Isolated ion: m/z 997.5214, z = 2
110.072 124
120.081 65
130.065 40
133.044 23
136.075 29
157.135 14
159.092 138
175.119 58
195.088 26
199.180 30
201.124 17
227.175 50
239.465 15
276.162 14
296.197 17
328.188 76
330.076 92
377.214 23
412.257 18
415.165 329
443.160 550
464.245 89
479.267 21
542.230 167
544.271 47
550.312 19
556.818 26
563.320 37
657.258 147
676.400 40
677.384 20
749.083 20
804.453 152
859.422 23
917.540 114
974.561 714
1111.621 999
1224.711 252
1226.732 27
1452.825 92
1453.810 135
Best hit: C(pyrocam)DAIVDLIHGIQIVSTTR
How sure: moderate, 70%
Also possible: another sequence or form (very low, 30%)
Explained peaks: 110.072 Imm-H | 175.119 y1 | 195.088 int(HG) | 199.180 int(LI-CO) | 227.175 int(LI) | 276.162 y2 | 328.188 int(IVD) | 330.076 b3 | 377.214 y3 | 412.257 int(GIQI) | 415.165 a4 | 443.160 b4 | 464.245 y4 | 479.267 y9-NH3 2+ | 542.230 b5 | 563.320 y5 | 657.258 b6 | 676.400 y6 | 804.453 y7 | 917.540 y8 | 974.561 y9 | 1111.621 y10 | 1224.711 y11 | 1452.825 y13

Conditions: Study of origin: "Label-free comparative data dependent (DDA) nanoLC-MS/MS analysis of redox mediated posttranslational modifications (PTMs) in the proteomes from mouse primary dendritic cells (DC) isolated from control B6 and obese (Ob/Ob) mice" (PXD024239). The sample was prepared from Mus musculus. The protease used was trypsin. MS used: Q Exactive HF.